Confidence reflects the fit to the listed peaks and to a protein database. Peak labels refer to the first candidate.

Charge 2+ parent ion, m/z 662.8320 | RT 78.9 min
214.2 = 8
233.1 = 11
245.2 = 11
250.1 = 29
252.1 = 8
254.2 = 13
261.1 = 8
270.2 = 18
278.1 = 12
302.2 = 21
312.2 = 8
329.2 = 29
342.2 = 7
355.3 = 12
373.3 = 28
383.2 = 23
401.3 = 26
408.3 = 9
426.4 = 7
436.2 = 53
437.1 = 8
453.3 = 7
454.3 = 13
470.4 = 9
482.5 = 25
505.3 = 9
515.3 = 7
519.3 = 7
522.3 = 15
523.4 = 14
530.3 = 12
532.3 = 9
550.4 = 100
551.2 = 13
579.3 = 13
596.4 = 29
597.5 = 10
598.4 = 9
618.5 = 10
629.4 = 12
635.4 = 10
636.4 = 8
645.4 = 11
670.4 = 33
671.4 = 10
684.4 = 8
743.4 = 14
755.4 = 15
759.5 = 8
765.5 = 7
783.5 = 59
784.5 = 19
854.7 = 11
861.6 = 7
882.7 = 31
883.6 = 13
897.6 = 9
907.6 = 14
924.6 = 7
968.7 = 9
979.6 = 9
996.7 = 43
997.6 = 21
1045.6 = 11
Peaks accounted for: b2 (245.2) | b3 (302.2) | y2 (329.2) | a4 (373.3) | b4-18 (383.2) | b4 (401.3) | y3-17 (426.4) | a5 (470.4) | b7 (670.4) | b7+i (671.4) | b8-18 (765.5) | b8 (783.5) | b8+i (784.5) | b9 (882.7) | b9+i (883.6) | y8 (924.6) | b10-17 (979.6) | b10 (996.7) | b10+i (997.6)
Top candidate: FPGVPGDLVNYF (prob. 0.99)
Chemical formula: C65H89N13O17 | Explained intensity: 38% | Cleavages seen: 7 of 11 | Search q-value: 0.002 | Measured neutral mass: 1323.649 Da | Specificity: one end was not made by the enzyme

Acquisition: The biological material was derived from Arabidopsis thaliana. Experimental condition: genotype: DCS4 overexpression (Flag tag); treatment: immunoprecipitation bait DCS4 (Flag tag). Proteins were cut into peptides with trypsin. The measurements used Orbitrap Fusion as the mass spectrometer and HCD for fragmentation. Expect fragment mass errors of up to 0.5 m/z.